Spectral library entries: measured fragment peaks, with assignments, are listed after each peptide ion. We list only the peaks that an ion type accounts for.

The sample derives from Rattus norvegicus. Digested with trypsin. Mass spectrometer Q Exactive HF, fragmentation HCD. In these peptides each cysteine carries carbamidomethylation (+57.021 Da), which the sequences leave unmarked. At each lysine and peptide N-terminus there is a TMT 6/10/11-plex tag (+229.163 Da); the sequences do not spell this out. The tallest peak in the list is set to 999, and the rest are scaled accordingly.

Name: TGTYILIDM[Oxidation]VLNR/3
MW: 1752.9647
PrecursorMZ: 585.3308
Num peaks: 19
104.053 182 M immonium
136.076 474 Y immonium
175.119 344 y1
230.170 356 cleaved tag
289.162 149 y2
402.248 166 y3
501.316 149 y4
624.358 162 a4
648.353 149 y5
652.352 999 b4
699.379 454 y6-CH4SO
737.443 147 a5
763.377 393 y6
765.437 840 b5
812.462 302 y7-CH4SO
876.462 225 y7
878.519 396 b6
925.548 181 y8-CH4SO
989.550 94 y8
Match probability: 99%